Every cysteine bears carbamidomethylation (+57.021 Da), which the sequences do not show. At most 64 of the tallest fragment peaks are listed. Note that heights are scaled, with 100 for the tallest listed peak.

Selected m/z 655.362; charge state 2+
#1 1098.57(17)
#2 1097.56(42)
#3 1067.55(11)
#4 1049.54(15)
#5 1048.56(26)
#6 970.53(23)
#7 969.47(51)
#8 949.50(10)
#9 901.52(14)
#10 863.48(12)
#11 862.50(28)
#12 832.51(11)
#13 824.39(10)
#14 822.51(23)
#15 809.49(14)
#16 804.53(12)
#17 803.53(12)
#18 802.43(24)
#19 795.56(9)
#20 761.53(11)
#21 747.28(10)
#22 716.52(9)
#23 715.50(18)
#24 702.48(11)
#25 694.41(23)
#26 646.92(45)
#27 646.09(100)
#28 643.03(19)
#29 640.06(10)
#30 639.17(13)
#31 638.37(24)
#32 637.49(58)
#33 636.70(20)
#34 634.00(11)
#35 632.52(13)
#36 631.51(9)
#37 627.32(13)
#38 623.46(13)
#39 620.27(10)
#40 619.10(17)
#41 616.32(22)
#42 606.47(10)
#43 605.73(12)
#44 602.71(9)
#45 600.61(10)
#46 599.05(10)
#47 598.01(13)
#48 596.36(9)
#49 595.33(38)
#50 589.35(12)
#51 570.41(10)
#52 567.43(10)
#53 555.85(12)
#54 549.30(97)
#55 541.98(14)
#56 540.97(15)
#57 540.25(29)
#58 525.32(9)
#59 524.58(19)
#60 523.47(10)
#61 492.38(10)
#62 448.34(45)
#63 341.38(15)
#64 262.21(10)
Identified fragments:
646.09 p-H2O²⁺
549.30 y9²⁺
969.47 y8
448.34 y4
1097.56 y9
595.33 y5
862.50 b7
1048.56 b9
822.51 y7
970.53 y8 M+1
694.41 y6
616.32 b5
715.50 b6
1098.57 y9 M+1
1049.54 b9 M+1
341.38 b3
863.48 b7 M+1
949.50 b8
262.21 y2
716.52 b6 M+1
596.36 y5 M+1
Match: VIQFQVFSVDK [99%]
PTMs: none | Theoretical neutral mass: 1308.7078 Da | Matched intensity: 50% | Cleavages seen: 8 of 10 | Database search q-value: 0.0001 | Order not fixed by the main ion series: V1-I2, D10-K11

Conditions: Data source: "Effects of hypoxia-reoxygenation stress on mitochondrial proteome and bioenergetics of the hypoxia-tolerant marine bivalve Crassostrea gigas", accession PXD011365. The biological material was derived from Magallana gigas. Recorded for this sample: material: gill mitochondria; extract: phosphoprotein-enriched mitochondrial proteins. Digestion enzyme: trypsin. Precursor fragmentation: CID. Fragment m/z values are accurate only to about 0.5.